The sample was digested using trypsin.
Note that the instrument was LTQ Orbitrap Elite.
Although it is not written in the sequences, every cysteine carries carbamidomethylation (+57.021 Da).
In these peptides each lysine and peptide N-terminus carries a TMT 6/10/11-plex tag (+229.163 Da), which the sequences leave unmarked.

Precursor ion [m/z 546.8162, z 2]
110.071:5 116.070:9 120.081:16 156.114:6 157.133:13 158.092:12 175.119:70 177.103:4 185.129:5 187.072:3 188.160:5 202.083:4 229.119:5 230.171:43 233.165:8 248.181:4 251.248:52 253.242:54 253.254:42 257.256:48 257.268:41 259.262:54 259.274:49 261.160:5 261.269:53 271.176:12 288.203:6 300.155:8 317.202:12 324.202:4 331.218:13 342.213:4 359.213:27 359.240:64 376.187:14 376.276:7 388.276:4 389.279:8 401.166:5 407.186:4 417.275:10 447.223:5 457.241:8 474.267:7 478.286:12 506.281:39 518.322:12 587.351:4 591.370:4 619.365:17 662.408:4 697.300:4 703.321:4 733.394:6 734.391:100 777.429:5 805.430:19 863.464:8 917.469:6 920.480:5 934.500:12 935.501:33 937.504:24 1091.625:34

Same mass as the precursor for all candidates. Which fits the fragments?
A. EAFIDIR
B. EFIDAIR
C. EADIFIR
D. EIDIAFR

B: EFIDAIR. Matched b and y ions per candidate: 4 for A, 10 for B, 4 for C and 2 for D.

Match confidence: very strong, 99%
Marked peaks: 175.119 (y1); 288.203 (y2); 359.240 (y3); 474.267 (y4); 587.351 (y5); 359.213 (b1); 506.281 (b2); 619.365 (b3); 734.391 (b4); 805.430 (b5); 158.092 (y1-NH3); 271.176 (y2-NH3); 342.213 (y3-NH3); 457.241 (y4-NH3); 331.218 (a1); 478.286 (a2); 591.370 (a3); 300.155 (int. IDA); 376.187 (int. FID); 447.223 (int. FIDA); 120.081 (immonium F); 230.171 (tag ion)